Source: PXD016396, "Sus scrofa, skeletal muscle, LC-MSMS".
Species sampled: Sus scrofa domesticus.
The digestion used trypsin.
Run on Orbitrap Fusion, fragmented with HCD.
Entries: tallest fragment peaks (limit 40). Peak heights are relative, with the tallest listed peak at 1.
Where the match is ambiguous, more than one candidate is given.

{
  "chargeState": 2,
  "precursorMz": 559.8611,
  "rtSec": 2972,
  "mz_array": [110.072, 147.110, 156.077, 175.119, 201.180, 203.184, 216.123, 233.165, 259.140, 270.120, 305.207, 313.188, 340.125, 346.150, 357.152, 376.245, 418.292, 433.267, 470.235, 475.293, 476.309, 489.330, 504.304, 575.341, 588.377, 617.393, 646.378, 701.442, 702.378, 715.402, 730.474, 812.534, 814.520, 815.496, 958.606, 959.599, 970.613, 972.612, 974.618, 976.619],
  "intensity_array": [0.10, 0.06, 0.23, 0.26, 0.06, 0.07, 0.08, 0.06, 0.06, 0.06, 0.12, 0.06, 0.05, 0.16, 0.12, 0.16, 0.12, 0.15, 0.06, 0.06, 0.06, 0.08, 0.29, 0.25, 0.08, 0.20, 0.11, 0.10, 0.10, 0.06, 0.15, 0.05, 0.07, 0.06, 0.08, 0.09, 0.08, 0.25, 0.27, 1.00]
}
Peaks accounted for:
175.119  y1 +R
701.442  y6
418.292  b1 +(+304.21)-L
489.330  b2 +A
617.393  b3 +Q
730.474  b4 +L
259.140  y2-NH3
Putative peptide: (+304.21)-LAQLITR
Match probability: 45%
Other candidates: (+304.21)-LAQIITR (45%)
The sequence fits with Ile and with Leu.
Neutral mass: 1117.708 Da